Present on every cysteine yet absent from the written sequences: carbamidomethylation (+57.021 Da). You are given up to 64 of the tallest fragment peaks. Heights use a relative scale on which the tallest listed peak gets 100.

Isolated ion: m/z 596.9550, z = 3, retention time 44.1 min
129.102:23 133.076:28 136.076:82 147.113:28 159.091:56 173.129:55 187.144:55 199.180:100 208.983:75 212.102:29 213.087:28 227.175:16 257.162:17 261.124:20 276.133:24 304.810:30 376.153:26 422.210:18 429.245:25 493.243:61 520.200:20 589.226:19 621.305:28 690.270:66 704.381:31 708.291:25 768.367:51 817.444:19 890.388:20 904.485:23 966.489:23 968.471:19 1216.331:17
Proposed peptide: DPYSGSTISLFQAM[+15.9949]QK [confident, 99%]
Modifications: oxidation on M14; Formula: C78H121N19O27S; Calculated mass: 1787.8400 Da; Precursor mass error: +1.8 ppm; Backbone bonds with an ion: 10 of 15; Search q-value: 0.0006; Protein match: Plectin (PLEC, Q15149); Taxon: Homo sapiens; Neutral mass: 1787.843 Da
Peak labels: y1 = 147.113; y3 = 422.210; y4 = 493.243; y5 = 621.305; y6 = 768.367; y8 = 968.471; b2 = 213.087; b3 = 376.153; b5 = 520.200; b7 = 708.291; y1-H2O = 129.102; y2-H2O = 257.162; y4-CH4SO = 429.245; y8-CH4SO = 904.485; b6-H2O = 589.226; b7-H2O = 690.270; b9-H2O = 890.388; int PY = 261.124; int FQ = 276.133; imm(Y) = 136.076

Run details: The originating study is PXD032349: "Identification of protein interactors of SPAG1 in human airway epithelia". Source organism: Homo sapiens. The protease used was trypsin. Fragmentation was carried out by HCD, with Q Exactive HF as the instrument.